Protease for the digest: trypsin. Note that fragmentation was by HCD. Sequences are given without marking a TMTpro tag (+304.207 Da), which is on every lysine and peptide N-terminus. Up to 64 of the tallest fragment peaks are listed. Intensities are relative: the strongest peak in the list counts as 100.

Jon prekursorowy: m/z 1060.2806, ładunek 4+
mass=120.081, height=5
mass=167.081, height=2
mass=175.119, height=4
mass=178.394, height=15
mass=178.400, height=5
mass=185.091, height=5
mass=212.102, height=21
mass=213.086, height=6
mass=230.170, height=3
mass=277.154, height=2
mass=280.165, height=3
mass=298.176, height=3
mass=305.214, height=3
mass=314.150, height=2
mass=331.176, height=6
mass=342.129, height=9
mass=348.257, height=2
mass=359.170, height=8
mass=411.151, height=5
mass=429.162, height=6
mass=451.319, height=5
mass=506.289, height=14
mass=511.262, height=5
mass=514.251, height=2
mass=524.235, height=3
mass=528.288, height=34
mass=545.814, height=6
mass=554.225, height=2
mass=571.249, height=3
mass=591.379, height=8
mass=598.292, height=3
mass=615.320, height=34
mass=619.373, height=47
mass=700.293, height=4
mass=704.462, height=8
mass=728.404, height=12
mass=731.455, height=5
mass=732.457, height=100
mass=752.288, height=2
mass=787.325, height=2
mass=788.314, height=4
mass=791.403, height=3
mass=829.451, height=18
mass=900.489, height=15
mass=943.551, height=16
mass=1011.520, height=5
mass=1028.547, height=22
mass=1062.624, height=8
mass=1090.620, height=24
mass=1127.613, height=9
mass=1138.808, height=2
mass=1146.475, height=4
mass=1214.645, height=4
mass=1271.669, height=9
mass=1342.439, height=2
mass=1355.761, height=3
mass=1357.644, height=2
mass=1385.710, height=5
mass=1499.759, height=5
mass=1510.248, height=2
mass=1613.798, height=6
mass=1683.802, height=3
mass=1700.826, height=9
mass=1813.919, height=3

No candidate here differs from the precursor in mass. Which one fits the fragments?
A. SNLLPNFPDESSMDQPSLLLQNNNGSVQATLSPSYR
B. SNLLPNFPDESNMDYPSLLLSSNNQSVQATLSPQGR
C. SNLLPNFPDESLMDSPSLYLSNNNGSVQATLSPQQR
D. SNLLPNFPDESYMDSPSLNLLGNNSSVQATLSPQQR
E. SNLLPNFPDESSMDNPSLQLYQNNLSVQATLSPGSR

Chosen: C (SNLLPNFPDESLMDSPSLYLSNNNGSVQATLSPQQR). Matched fragment ions of the b and y series: 6 for A, 10 for B, 20 for C, 14 for D and 6 for E.

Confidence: 0.99
What each peak is: 175.119: y1 | 528.288: y4 | 615.320: y5 | 728.404: y6 | 829.451: y7 | 900.489: y8 | 1028.547: y9 | 1127.613: y10 | 1214.645: y11 | 1271.669: y12 | 1385.710: y13 | 1499.759: y14 | 1613.798: y15 | 1700.826: y16 | 1813.919: y17 | 506.289: b2 | 619.373: b3 | 732.457: b4 | 943.551: b6 | 1090.620: b7 | 511.262: y4-NH3 | 598.292: y5-NH3 | 1011.520: y9-NH3 | 1683.802: y16-NH3 | 591.379: a3 | 704.462: a4 | 1062.624: a7 | 167.081: int(SP-H2O) | 185.091: int(SP) | 212.102: int(PN) | 213.086: int(PD) | 277.154: int(LY) | 280.165: int(PSL-H2O) | 298.176: int(PSL) | 342.129: int(PDE) | 359.170: int(PNF) | 429.162: int(PDES) | 571.249: int(PNFPD) | 700.293: int(PNFPDE) | 120.081: imm F | 305.214: cleaved tag